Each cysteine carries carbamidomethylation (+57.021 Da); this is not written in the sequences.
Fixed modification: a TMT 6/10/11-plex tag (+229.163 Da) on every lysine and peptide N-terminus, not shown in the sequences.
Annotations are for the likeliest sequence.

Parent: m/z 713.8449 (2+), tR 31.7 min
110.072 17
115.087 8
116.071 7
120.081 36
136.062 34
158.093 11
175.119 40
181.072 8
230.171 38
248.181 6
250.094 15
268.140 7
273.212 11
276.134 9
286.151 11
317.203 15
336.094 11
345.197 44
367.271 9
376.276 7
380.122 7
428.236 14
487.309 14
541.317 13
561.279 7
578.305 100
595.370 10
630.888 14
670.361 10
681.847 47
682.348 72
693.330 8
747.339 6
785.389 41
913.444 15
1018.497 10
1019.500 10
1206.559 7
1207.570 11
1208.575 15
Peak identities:
y1	175.12
y5	578.31
y6	693.33
b1	345.20
y1-NH3	158.09
y2-NH3	286.15
y5-NH3	561.28
y9-CH4SO	1018.50
b2-CH4SO	428.24
b3-CH4SO	541.32
b4-CH4SO	670.36
b5-CH4SO	785.39
b7-CH4SO	913.44
a1	317.20
precursor-CH4SO++	681.85
int(AGF)	276.13
imm(F)	120.08
whole tag	230.17
precursor-CH4SO++ 13C	682.35
y9-CH4SO 13C	1019.50
Best match: DM[+15.9949]IEDAGFQR
Estimated confidence: good
Modifications: oxidation on M2 | Monoisotopic mass: 1425.6761 Da | Mass error: -0.6 ppm | Protein match: 2-methoxy-6-polyprenyl-1,4-benzoquinol methylase, mitochondrial (Coq5, Q9CXI0) | Position in protein: 299-308 | Measured neutral mass: 1425.675 Da | Stretches of unproven order: M2-E4, A6-Q9

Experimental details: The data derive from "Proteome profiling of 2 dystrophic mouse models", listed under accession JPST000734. Derived from Mus musculus. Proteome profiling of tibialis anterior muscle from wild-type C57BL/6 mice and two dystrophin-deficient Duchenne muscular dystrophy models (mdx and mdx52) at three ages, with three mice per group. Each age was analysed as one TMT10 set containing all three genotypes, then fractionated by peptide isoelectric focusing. Conditions of this sample: strain: C57BL/6 background; material: tibialis anterior muscle; health: mixed: healthy and Duchenne muscular dystrophy models; time: 80 weeks of age; multiplexed genotypes: wild type, mdx, mdx52 (3 mice each); fraction: IEF fraction 10. Digested with trypsin. The peptide ions were fragmented by HCD; the mass spectrometer was Q Exactive.